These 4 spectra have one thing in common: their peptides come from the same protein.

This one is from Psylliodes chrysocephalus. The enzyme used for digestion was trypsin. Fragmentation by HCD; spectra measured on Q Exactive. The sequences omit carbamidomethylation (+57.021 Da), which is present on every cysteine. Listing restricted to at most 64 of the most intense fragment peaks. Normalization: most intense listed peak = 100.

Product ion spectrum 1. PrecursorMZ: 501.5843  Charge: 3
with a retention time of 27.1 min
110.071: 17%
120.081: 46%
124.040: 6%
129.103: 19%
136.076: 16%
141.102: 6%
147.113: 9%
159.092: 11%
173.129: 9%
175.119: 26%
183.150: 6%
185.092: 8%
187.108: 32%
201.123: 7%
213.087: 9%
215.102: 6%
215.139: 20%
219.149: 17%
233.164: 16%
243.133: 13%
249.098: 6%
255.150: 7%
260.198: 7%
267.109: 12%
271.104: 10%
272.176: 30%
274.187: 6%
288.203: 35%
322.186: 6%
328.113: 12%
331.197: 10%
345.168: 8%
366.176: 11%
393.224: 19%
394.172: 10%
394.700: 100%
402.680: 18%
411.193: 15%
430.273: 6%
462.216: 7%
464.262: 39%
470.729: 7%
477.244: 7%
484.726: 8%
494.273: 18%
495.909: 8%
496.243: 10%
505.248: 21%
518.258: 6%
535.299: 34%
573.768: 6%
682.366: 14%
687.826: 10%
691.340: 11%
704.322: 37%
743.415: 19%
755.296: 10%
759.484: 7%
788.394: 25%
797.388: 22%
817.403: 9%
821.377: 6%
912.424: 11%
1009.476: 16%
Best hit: KVEHPDDFAAAFR - confident
Fragment assignments: 175.119 [y1 +R], 322.186 [y2 +F], 393.224 [y3 +A], 464.262 [y4 +A], 535.299 [y5 +A], 682.366 [y6 +F], 797.388 [y7 +D], 912.424 [y8 +D], 1009.476 [y9 +P], 573.768 [y10^2 +H], 687.826 [y12^2 +VE], 494.273 [b4], 821.377 [b7 +PDD], 411.193 [b7^2], 484.726 [b8^2 +F], 477.244 [b4-17], 345.168 [b6-17^2], 402.680 [b7-17^2], 495.909 [p-17^3], 328.113 [internal-PDD], 366.176 [internal-VEH], 110.071 [immonium H], 120.081 [immonium F], 496.243 [p-17^3 isotope]

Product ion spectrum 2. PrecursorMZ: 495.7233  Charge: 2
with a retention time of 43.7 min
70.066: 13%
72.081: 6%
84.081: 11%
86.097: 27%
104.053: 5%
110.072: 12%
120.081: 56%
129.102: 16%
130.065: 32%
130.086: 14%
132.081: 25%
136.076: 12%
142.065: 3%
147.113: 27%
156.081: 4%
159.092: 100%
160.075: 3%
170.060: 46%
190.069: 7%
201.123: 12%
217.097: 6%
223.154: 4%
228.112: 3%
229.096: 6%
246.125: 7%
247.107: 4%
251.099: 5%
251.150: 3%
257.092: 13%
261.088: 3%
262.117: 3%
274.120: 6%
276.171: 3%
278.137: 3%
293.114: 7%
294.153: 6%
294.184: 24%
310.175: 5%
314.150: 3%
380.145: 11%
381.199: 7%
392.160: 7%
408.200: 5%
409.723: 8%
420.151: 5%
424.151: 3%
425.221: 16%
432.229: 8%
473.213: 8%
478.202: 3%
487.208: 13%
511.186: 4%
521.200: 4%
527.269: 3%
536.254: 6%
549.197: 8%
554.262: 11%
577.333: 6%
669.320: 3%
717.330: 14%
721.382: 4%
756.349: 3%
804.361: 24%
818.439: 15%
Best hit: WSYEMFK - confident
Fragment assignments: 147.113 [y1 +K], 294.184 [y2 +F], 425.221 [y3 +M], 554.262 [y4 +E], 717.330 [y5 +Y], 804.361 [y6 +S], 274.120 [b2 +WS], 129.102 [y1-18], 130.086 [y1-17], 276.171 [y2-18], 408.200 [y3-17], 536.254 [y4-18], 246.125 [a2], 487.208 [p-17^2], 261.088 [internal-EM], 293.114 [internal-YE], 380.145 [internal-SYE], 424.151 [internal-YEM], 511.186 [internal-SYEM], 84.081 [immonium K-17], 104.053 [immonium M], 120.081 [immonium F], 136.076 [immonium Y], 159.092 [immonium W]

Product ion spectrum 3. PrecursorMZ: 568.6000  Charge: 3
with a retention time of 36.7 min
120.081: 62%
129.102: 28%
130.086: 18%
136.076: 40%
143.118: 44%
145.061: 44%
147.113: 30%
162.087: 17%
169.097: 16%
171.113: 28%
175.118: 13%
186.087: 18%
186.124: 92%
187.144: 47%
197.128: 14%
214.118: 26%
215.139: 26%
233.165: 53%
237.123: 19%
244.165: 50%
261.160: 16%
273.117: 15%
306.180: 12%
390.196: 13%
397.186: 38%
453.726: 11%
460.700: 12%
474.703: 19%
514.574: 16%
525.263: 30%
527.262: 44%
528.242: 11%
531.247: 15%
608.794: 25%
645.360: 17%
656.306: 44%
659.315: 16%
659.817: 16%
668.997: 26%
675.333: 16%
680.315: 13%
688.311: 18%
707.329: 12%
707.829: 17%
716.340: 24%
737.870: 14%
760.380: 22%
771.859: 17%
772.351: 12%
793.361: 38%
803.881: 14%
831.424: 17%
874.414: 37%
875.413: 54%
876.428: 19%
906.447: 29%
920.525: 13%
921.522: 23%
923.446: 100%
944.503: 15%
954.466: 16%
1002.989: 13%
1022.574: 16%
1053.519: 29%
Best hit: SGQNTYFLHMSGSFK - confident
Fragment assignments: 147.113 [y1 +K], 525.263 [y5], 656.306 [y6 +M], 793.361 [y7 +H], 397.186 [y7^2], 906.447 [y8 +L], 453.726 [y8^2], 1053.519 [y9 +F], 527.262 [y9^2], 608.794 [y10^2 +Y], 659.315 [y11^2 +T], 716.340 [y12^2 +N], 145.061 [b2 +SG], 273.117 [b3 +Q], 129.102 [y1-18], 130.086 [y1-17], 707.329 [y12-18^2], 707.829 [y12-17^2], 771.859 [y13-17^2], 120.081 [immonium F], 136.076 [immonium Y], 659.817 [y11^2 isotope]

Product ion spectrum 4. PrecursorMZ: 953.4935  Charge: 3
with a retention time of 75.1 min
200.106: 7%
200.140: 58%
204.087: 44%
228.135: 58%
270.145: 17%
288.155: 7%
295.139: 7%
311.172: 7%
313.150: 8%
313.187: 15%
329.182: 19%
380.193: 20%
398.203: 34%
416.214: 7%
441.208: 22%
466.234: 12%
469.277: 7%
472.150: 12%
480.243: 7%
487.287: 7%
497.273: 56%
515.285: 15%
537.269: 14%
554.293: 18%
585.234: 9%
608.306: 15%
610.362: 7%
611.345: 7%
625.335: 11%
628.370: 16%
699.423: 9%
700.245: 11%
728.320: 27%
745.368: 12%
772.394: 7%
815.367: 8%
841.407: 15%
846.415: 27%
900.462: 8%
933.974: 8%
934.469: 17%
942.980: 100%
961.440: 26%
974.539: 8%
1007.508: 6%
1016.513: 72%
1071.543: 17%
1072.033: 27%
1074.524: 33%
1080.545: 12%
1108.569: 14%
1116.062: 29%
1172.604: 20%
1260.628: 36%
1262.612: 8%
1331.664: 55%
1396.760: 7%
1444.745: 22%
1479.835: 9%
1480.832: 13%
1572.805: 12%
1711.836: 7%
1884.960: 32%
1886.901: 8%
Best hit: NITSVLAQFPSQQIASVIDTHAASMTK - confident
Fragment assignments: 466.234 [y4], 537.269 [y5 +A], 608.306 [y6 +A], 745.368 [y7 +H], 846.415 [y8 +T], 961.440 [y9 +D], 1074.524 [y10 +I], 1260.628 [y12 +SV], 1331.664 [y13 +A], 1444.745 [y14 +I], 1572.805 [y15 +Q], 1884.960 [y18 +PSQ], 942.980 [y18^2], 1016.513 [y19^2 +F], 1080.545 [y20^2 +Q], 1116.062 [y21^2 +A], 1172.604 [y22^2 +L], 228.135 [b2 +NI], 329.182 [b3 +T], 416.214 [b4 +S], 515.285 [b5 +V], 628.370 [b6 +L], 974.539 [b9 +AQF], 933.974 [y18-18^2], 934.469 [y18-17^2], 1007.508 [y19-18^2], 1071.543 [y20-18^2], 1072.033 [y20-17^2], 311.172 [b3-18], 398.203 [b4-18], 497.273 [b5-18], 610.362 [b6-18], 611.345 [b6-17], 200.140 [a2], 487.287 [a5], 270.145 [internal-TSV-18], 288.155 [internal-TSV], 295.139 [internal-PSQ-18], 313.150 [internal-PSQ], 313.187 [internal-LAQ], 441.208 [internal-PSQQ], 554.293 [internal-PSQQI], 625.335 [internal-PSQQIA]

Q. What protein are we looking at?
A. Acetyl-CoA carboxylase (PSYICH_LOCUS350, A0A9P0CJ11).